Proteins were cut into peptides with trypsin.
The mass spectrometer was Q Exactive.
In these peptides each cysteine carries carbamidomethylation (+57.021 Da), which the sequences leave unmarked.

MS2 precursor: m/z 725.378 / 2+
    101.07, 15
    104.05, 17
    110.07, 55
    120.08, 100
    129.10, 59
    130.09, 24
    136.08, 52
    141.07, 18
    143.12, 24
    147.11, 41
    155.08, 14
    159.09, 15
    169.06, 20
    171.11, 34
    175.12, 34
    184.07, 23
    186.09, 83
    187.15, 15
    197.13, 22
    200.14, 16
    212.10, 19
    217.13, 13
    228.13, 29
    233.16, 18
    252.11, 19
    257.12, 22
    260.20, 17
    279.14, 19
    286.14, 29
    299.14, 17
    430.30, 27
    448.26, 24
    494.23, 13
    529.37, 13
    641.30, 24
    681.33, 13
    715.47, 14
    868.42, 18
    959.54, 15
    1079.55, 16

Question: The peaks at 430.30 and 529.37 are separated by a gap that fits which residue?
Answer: The separation is 99.07, consistent with valine (V) at residue mass 99.07.

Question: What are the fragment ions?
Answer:
ion	m/z
y1+ +K	147.11
y2+ +L	260.20
y4+ +GL	430.30
y5+ +V	529.37
y7+ +SV	715.47
y9+ +DE	959.54
b2+ +AN	186.09
b3+ +A	257.12
y1-H2O+	129.10
y1-NH3+	130.09
b2-NH3+	169.06
immonium F	120.08

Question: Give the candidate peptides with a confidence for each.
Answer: ANASFDESVVGLLK (0.90)

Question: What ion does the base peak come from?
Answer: Ion immonium F is the peak at m/z 120.08: the immonium ion of phenylalanine.

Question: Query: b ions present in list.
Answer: b2 and b3.

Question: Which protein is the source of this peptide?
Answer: Diphosphomevalonate decarboxylase (NCU11381, A7UX64), residues 347 to 360.

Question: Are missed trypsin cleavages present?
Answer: None present.